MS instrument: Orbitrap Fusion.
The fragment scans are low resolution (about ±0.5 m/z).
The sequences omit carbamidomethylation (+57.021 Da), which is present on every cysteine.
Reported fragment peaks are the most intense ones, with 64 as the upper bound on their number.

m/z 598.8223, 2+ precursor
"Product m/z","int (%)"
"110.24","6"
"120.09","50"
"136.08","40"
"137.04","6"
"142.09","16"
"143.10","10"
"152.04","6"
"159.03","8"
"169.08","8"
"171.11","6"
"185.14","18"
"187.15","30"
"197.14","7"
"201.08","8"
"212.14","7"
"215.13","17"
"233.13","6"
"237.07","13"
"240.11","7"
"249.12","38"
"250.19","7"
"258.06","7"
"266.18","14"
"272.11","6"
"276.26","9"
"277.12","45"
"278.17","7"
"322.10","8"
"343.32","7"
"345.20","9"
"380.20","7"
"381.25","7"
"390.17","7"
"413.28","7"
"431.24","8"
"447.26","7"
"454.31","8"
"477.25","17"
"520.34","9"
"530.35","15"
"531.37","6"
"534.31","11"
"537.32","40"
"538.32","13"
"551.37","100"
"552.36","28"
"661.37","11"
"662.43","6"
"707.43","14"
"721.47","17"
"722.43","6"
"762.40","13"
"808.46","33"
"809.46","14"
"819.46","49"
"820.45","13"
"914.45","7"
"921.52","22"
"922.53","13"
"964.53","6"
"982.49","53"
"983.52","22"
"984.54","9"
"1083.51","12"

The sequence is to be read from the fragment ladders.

The precursor at m/z 598.8223, charge 2+, has a neutral mass of 1195.630 Da.

We read the y series from the C-terminus, starting from water plus a proton (19.018):
y 185.14: +166.12 = a gap (residues unknown)
y 431.24: +246.10 = a mass that would fit D + M, or F + V, or M(+15.99) + V
y 530.35: +99.11 = V
y 661.37: +131.02 = M
y 762.40: +101.03 = T
y 819.46: +57.06 = G
y 982.49: +163.03 = Y
y 1083.51: +101.02 = T
From the last y ion to the whole peptide (MH+): 113.13 = L/I

Combined: LTYGTMV{246.10}{166.12}. These steps give only the mass of each gap. Any L could be I.

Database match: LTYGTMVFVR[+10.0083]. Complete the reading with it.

- FV: calculated 246.137, observed 246.10
- R[+10.0083]: calculated 166.109, observed 166.12
Peptide mass: 1195.630 Da (calculated).

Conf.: very strong
Peaks accounted for: 120.09 = imm(F) | 136.08 = imm(Y) | 185.14 = y1 | 187.15 = a2 | 197.14 = b2-H2O | 215.13 = b2 | 266.18 = y2-H2O | 413.28 = y3-H2O | 431.24 = y3 | 530.35 = y4 | 531.37 = y4 M+1 | 661.37 = y5 | 662.43 = y5 M+1 | 762.40 = y6 | 819.46 = y7 | 820.45 = y7 M+1 | 964.53 = y8-H2O | 982.49 = y8 | 983.52 = y8 M+1 | 1083.51 = y9